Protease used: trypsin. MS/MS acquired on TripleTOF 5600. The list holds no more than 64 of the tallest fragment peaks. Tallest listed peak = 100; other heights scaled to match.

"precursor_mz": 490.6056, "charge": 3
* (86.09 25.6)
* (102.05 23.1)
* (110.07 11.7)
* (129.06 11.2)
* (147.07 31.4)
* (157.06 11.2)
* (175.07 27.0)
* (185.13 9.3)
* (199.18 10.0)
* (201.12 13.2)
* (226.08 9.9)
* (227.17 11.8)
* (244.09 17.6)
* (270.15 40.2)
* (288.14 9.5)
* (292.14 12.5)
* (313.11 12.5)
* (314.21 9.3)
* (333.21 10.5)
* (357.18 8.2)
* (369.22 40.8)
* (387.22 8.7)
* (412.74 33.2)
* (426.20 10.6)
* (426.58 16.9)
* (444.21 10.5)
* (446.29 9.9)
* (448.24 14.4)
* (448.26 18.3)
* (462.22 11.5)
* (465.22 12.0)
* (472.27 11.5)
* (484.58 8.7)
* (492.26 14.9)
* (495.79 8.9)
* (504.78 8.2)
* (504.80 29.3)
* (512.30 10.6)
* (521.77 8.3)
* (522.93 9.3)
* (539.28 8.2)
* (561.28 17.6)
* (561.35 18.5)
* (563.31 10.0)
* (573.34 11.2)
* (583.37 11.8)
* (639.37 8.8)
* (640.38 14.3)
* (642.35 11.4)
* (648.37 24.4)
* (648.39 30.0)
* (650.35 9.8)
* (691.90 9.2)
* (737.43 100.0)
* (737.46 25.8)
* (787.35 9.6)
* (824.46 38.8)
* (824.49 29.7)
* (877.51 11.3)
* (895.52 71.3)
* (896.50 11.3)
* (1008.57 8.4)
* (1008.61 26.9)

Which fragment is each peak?
333.21 y3 +SVK | 446.29 y4 +I | 640.38 y6 +GH | 737.43 y7 +P | 369.22 y7(2+) | 824.46 y8 +S | 412.74 y8(2+) | 895.52 y9 +A | 448.26 y9(2+) | 1008.57 y10 +L | 504.80 y10(2+) | 648.37 y13(2+) +SSL | 691.90 y14(2+) +S | 462.22 b5 | 495.79 y10-H2O(2+) | 639.37 y13-H2O(2+) | 244.09 b3-H2O | 444.21 b5-H2O | 201.12 int(SL) | 314.21 int(SLL) | 492.26 int(PGHIS) | 110.07 imm(H)

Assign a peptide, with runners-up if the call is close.
SSSSLLASPGHISVK - very strong

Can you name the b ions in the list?
b5.

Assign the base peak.
mz=737.43; ion=y7; description=the last 7 residues (PGHISVK), charge 1+